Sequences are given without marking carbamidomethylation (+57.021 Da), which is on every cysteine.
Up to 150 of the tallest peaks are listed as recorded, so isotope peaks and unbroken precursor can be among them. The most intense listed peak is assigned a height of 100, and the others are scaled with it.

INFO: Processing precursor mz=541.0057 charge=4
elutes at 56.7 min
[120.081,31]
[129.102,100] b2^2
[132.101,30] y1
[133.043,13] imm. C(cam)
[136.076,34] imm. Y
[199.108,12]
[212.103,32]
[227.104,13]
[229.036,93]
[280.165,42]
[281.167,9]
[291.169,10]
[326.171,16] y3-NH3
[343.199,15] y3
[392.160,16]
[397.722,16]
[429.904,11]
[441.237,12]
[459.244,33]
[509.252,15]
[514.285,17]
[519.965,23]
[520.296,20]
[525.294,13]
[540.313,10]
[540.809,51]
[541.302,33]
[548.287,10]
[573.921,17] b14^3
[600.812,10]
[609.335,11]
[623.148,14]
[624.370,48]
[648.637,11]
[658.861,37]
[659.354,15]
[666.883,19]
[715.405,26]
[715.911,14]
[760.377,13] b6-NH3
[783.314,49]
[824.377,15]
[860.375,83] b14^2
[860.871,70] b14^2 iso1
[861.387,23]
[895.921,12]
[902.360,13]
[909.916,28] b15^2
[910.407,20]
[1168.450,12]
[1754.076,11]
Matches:
1) KKYEDICPSTHNMDVPNI, probability 60%
2) another sequence or form, probability 40%
Measured neutral mass: 2159.994 Da

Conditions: The sample was taken from Homo sapiens. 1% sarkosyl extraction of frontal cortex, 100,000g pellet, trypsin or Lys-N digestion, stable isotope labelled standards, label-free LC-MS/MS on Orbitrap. Sample conditions: material: frontal cortex; clinical group: Alzheimer's disease. Cleaved with Lys-N. Instrument: Orbitrap Eclipse (fragmentation by HCD).